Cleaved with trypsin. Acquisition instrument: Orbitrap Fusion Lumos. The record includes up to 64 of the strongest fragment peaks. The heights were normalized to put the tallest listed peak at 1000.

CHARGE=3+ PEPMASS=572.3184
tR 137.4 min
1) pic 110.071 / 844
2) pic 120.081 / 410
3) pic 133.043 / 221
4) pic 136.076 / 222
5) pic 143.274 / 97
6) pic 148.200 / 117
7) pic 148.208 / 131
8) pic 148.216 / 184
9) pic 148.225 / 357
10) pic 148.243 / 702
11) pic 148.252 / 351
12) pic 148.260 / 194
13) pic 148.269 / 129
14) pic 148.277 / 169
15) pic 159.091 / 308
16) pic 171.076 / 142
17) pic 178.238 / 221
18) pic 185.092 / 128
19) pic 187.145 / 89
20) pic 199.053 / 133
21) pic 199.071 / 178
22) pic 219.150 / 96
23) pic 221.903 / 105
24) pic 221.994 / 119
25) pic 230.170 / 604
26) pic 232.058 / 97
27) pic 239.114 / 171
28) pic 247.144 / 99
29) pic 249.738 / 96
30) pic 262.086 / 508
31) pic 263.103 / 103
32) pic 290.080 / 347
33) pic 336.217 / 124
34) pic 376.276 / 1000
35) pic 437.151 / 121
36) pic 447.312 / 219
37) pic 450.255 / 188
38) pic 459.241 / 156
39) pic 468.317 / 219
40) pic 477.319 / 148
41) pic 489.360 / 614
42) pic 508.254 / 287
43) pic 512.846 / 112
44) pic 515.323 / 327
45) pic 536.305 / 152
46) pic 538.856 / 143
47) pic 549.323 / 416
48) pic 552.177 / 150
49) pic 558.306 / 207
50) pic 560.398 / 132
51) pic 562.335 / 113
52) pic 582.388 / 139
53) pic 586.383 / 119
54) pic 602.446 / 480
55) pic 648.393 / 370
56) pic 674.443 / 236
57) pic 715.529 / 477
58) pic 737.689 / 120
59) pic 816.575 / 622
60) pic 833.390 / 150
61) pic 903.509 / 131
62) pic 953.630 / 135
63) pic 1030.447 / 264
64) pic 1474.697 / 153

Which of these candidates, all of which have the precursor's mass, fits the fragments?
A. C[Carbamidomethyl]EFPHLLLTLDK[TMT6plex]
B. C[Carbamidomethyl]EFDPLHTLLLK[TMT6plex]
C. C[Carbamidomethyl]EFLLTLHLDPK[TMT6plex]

Result: B, C[Carbamidomethyl]EFDPLHTLLLK[TMT6plex]. Matched b and y ions stand at 3 for A, 11 for B and 3 for C.

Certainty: confident
Fragment annotation: 376.276 y1 +K[TMT6plex], 489.360 y2 +L, 602.446 y3 +L, 715.529 y4 +L, 816.575 y5 +T, 953.630 y6 +H, 477.319 y6++, 582.388 y8++ +PL, 290.080 b2 +C[Carbamidomethyl]E, 437.151 b3 +F, 552.177 b4 +D, 468.317 y6-H2O++, 133.043 a1, 262.086 a2, 239.114 internal HT, 263.103 internal FD, 562.335 internal PLHTL, 110.071 imm(H), 120.081 imm(F), 230.170 tag ion